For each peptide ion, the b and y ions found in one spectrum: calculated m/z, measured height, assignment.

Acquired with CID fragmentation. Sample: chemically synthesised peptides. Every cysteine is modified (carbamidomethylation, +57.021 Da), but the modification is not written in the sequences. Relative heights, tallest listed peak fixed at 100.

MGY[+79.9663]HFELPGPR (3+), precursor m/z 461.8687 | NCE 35
626.779: 100 "y10++"
426.246: 85 "y4+"
479.680: 26 "b7++"
213.627: 25 "y4++"
423.138: 11 "b6++"
329.193: 10 "y3+"
539.330: 10 "y5+"
958.353: 10 "b7+"
845.269: 8 "b6+"
598.268: 7 "y9++"
569.158: 5 "b4+"
358.617: 4 "b5++"
175.119: 3 "y1+"
270.169: 3 "y5++"
408.224: 3 "y7++"
668.373: 3 "y6+"
272.172: 2 "y2+"
476.754: 2 "y8++"
528.206: 2 "b8++"
556.717: 2 "b9++"
605.244: 2 "b10++"
716.226: 2 "b5+"

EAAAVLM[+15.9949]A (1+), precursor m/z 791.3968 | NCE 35
702.349: 100 "b7+"
350.174: 66 "y3+"
555.314: 62 "b6+"
442.230: 28 "b5+"
591.317: 28 "y6+"
449.243: 22 "y4+"
520.280: 16 "y5+"
237.090: 6 "y2+"
343.161: 3 "b4+"
272.124: 2 "b3+"

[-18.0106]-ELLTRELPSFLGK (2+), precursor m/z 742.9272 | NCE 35
837.483: 100 "b7+"
648.372: 63 "y6+"
1281.720: 62 "b11+"
1168.636: 53 "b10+"
1338.742: 26 "b12+"
724.399: 24 "b6+"
1021.568: 19 "b9+"
317.218: 14 "y3+"
464.287: 9 "y4+"
630.869: 8 "y11++"
761.456: 7 "y7+"
890.498: 7 "y8+"
934.536: 5 "b8+"
551.319: 4 "y5+"
595.356: 4 "b5+"
439.255: 3 "b4+"
574.327: 3 "y10++"
467.771: 2 "b8++"
511.287: 2 "b9++"
584.822: 2 "b10++"
1046.599: 2 "y9+"
338.207: 1 "b3+"
419.245: 1 "b7++"
445.753: 1 "y8++"
523.803: 1 "y9++"
641.364: 1 "b11++"
669.874: 1 "b12++"

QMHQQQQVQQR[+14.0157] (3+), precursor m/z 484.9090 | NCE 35
445.252: 100 "y3+"
544.320: 63 "y4+"
455.203: 45 "b7++"
391.174: 36 "b6++"
504.738: 31 "b8++"
672.379: 29 "y5+"
317.193: 17 "y2+"
327.145: 10 "b5++"
568.767: 10 "b9++"
653.282: 10 "b5+"
464.752: 9 "y7++"
781.341: 7 "b6+"
336.693: 6 "y5++"
400.722: 6 "y6++"
528.781: 6 "y8++"
597.310: 6 "y9++"
272.664: 5 "y4++"
632.796: 5 "b10++"
189.135: 4 "y1+"
223.130: 4 "y3++"
397.165: 3 "b3+"
525.224: 3 "b4+"
662.831: 3 "y10++"
800.437: 2 "y6+"
909.400: 2 "b7+"
1008.468: 2 "b8+"

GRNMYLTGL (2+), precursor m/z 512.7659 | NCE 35
447.219: 100 "b8++"
735.361: 97 "b6+"
836.408: 86 "b7+"
484.255: 69 "y8++"
290.171: 50 "y3+"
189.123: 31 "y2+"
893.430: 31 "b8+"
403.255: 28 "y4+"
622.277: 28 "b5+"
418.708: 17 "b7++"
459.213: 14 "b4+"
566.318: 10 "y5+"
368.184: 3 "b6++"
214.130: 2 "b2+"
697.359: 2 "y6+"

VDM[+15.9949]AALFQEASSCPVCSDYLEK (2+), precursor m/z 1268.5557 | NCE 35
1110.514: 100 "y9+"
914.392: 38 "y7+"
1444.608: 35 "y12+"
1092.503: 27 "b10+"
1357.576: 26 "y11+"
1515.645: 22 "y13+"
1426.598: 17 "b13+"
1021.466: 15 "b9+"
1161.508: 15 "y20++"
1179.535: 15 "b11+"
754.362: 12 "y6+"
1644.688: 12 "y14+"
764.365: 10 "b7+"
1772.747: 10 "y15+"
1919.815: 10 "y16+"
552.303: 8 "y4+"
892.423: 8 "b8+"
1622.719: 8 "b15+"
617.296: 7 "b6+"
667.330: 6 "y5+"
504.212: 5 "b5+"
1013.461: 3 "y8+"
1219.021: 3 "y21++"
389.239: 2 "y3+"
1052.472: 2 "y18++"
1782.750: 2 "b16+"
1869.782: 2 "b17+"
886.877: 1 "y15++"
960.411: 1 "y16++"

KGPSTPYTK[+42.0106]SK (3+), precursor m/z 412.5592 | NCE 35
383.211: 100 "y6++"
471.256: 59 "b5+"
505.298: 40 "y4+"
366.190: 15 "b7++"
404.250: 15 "y3+"
545.282: 15 "b10++"
253.153: 9 "y4++"
668.361: 9 "y5+"
284.658: 8 "b6++"
568.309: 7 "b6+"
234.145: 6 "y2+"
765.414: 6 "y6+"
731.372: 5 "b7+"
501.766: 4 "b9++"
554.288: 4 "y10++"
147.113: 3 "y1+"
236.132: 3 "b5++"
370.208: 3 "b4+"
433.735: 3 "y7++"
477.251: 2 "y8++"
525.777: 2 "y9++"
334.684: 1 "y5++"

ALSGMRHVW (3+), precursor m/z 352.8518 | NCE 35
436.713: 100 "y7++"
493.255: 57 "y8++"
185.128: 49 "b2+"
205.097: 12 "y1+"
426.729: 12 "b8++"
393.197: 9 "y6++"
304.166: 7 "y2+"
377.195: 4 "b7++"
441.224: 4 "y3+"
272.160: 2 "b3+"
329.182: 2 "b4+"

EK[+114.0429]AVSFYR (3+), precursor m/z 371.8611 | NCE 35
286.645: 100 "y4++"
572.283: 71 "y4+"
485.251: 47 "y3+"
338.182: 44 "y2+"
243.129: 28 "y3++"
315.166: 12 "b5++"
271.650: 11 "b4++"
336.179: 9 "y5++"
542.293: 9 "b4+"
629.325: 5 "b5+"
388.701: 4 "b6++"
175.119: 2 "y1+"
443.225: 2 "b3+"
169.595: 1 "y2++"

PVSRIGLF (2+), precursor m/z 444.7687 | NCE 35
692.409: 100 "y6+"
723.451: 28 "b7+"
362.229: 25 "b7++"
197.128: 18 "b2+"
791.477: 16 "y7+"
166.086: 15 "y1+"
610.367: 8 "b6+"
553.346: 5 "b5+"
279.170: 4 "y2+"
305.687: 4 "b6++"
284.160: 3 "b3+"
277.176: 2 "b5++"
605.377: 2 "y5+"
440.262: 1 "b4+"